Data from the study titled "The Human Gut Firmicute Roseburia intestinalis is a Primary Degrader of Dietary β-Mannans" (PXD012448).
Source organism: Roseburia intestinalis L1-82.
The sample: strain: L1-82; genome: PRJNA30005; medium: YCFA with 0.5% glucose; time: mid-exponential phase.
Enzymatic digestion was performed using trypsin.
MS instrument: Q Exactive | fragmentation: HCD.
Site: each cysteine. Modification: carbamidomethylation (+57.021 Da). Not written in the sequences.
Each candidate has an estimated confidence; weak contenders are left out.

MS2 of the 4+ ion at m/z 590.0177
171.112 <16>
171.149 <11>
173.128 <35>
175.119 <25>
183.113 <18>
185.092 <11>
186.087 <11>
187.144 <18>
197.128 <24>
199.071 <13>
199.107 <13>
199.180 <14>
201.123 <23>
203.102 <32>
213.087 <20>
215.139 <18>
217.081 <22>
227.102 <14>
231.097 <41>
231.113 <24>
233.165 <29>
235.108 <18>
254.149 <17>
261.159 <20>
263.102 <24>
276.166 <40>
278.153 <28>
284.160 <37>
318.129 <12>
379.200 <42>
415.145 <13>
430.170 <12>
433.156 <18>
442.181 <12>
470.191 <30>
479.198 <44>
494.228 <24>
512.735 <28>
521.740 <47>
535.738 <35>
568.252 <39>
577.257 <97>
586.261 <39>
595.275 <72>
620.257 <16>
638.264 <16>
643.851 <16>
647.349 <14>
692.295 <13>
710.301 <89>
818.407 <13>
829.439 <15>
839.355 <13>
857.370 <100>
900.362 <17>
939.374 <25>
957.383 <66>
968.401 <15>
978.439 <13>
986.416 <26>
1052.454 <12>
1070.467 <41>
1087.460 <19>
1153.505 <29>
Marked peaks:
GI internal: 171.11
TV-28 internal: 173.13
TV-18 internal: 183.11
IT-28 internal: 187.14
IT-18 internal: 197.13
DT-18 internal: 199.07
TV internal: 201.12
TE-28 internal: 203.10
TE-18 internal: 213.09
IT internal: 215.14
DT internal: 217.08
TE internal: 231.10
FD-28 internal: 235.11
FD internal: 263.10
y2: 278.15
TDT internal: 318.13
y3: 379.20
b3: 430.17
DTDT internal: 433.16
b8-18^2+: 470.19
b8^2+: 479.20
y4: 494.23
b9^2+: 535.74
b10^2+: 586.26
y5: 595.28
b5-18: 620.26
b5: 638.26
y6-18: 692.30
y6: 710.30
y7-18: 839.36
y7: 857.37
b7: 900.36
b8-18: 939.37
b8: 957.38
y8-18: 968.40
y8: 986.42
b9-18: 1052.45
b9: 1070.47
y9: 1087.46
b10-18: 1153.51
Sequence: EYHHAFDGITVTEFDTDTMK [confident]
Mods: none
Formula: C104H149N25O36S
Calculated monoisotopic mass: 2356.0318 Da
Precursor error: +4.2 ppm
Explained intensity: 67%
Bonds covered: 14 of 19
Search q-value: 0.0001
Protein: Beta-xylosidase (xynB_2, C7GHZ8)
Position in protein: 150-169
Species: Roseburia intestinalis
Measured neutral mass: 2356.042 Da
Stretches of unproven order: E1-H3, H4-A5, F6-D7, M19-K20